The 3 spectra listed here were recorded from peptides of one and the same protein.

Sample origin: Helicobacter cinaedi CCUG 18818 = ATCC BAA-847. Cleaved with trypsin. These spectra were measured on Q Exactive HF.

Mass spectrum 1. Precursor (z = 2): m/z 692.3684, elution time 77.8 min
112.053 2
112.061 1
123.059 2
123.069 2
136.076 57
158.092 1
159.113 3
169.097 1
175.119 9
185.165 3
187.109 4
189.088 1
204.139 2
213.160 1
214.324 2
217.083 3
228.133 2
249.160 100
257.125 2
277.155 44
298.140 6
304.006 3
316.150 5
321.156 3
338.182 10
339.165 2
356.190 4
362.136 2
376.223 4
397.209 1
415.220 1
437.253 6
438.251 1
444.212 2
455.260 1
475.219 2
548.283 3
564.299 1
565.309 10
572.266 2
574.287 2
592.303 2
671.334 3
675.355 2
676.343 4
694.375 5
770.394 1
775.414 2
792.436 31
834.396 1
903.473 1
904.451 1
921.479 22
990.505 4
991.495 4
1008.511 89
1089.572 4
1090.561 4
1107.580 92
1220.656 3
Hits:
- YIVSEVQQVYR	0.99
Explained peaks:
  249.160 a2
  1107.580 y9
  1008.511 y8
  136.076 Y immonium
  277.155 b2
  792.436 y6
  921.479 y7
  338.182 y2
  565.309 y4
  175.119 y1
  437.253 y3
  298.140 VSE-H2O internal
  316.150 VSE internal
  1090.561 y9-NH3
  676.343 y5-NH3
  376.223 b3
  187.109 VS internal
  1089.572 y9-H2O
  356.190 VQQ internal
  990.505 y8-H2O
  217.083 SE internal
  185.165 IV-CO internal
  1220.656 y10
  321.156 y2-NH3
  159.113 VS-CO internal
  548.283 y4-NH3
  228.133 VQ internal
  257.125 QQ internal
  444.212 SEVQ internal
  775.414 y6-NH3
  592.303 b5
  574.287 b5-H2O
  169.097 VS-H2O internal
  213.160 IV internal
  903.473 y7-H2O
  415.220 VSEV internal
  564.299 a5
  904.451 y7-NH3
  189.088 SE-CO internal
  455.260 VQQV internal
  158.092 y1-NH3

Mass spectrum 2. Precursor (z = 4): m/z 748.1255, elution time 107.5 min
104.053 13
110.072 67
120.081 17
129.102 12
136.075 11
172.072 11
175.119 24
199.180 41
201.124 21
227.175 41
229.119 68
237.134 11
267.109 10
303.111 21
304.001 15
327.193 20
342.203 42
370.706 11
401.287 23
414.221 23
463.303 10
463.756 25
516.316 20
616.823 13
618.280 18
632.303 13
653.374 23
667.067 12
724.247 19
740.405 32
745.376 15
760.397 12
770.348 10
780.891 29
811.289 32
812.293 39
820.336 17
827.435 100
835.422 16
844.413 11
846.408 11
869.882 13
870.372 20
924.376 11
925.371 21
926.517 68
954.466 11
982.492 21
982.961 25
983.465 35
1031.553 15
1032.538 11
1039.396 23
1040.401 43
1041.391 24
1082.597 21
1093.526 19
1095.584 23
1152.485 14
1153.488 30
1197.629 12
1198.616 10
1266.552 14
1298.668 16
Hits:
- ILVHENEFIHAGEAMTDGVVSSHDILR	0.99
Explained peaks:
  827.435 y7
  926.517 y8
  229.119 DI internal
  110.072 H immonium
  342.203 DIL internal
  227.175 b2
  199.180 a2
  983.465 b18++ M+1
  740.405 y6
  780.891 b14++
  463.756 y8++
  982.961 b18++
  175.119 y1
  401.287 y3
  1095.584 b9
  414.221 y7++
  653.374 y5
  201.124 DI-CO internal
  982.492 b8
  1082.597 y10
  516.316 y4
  327.193 y5++
  120.081 F immonium
  1298.668 y12
  835.422 b7
  745.376 b13++
  104.053 M immonium
  616.823 b10++
  632.303 y18+++
  1197.629 y11
  237.134 VH internal
  370.706 y6++
  846.408 b15++
  954.466 b17++
  267.109 HE internal
  463.303 b4

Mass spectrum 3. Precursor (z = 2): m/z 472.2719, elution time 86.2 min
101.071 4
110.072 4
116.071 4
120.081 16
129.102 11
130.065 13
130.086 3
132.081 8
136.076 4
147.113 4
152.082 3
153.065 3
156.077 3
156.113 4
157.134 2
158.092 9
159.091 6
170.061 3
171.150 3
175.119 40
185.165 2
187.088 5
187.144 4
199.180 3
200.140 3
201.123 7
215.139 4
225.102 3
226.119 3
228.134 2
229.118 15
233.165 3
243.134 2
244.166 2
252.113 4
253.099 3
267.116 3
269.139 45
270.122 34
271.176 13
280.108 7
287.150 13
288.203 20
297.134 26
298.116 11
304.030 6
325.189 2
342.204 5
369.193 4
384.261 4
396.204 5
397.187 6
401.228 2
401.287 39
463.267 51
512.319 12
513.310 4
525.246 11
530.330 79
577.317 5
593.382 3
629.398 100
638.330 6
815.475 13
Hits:
- QWVEILR	0.99
Explained peaks:
  629.398 y5
  530.330 y4
  463.267 parent-H2O++
  175.119 y1
  401.287 y3
  297.134 b2-H2O
  288.203 y2
  229.118 VE internal
  271.176 y2-NH3
  287.150 a2
  815.475 y6
  512.319 y4-H2O
  298.116 b2-NH3
  525.246 b4-H2O
  158.092 y1-NH3
  201.123 VE-CO internal
  397.187 b3-NH3
  159.091 W immonium
  638.330 b5-H2O
  342.204 VEI internal
  396.204 b3-H2O
  215.139 EI-CO internal
  101.071 a1
  384.261 y3-NH3
  243.134 EI internal

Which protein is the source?
Multifunctional fusion protein (rpoB, A0ABN0B7Z4).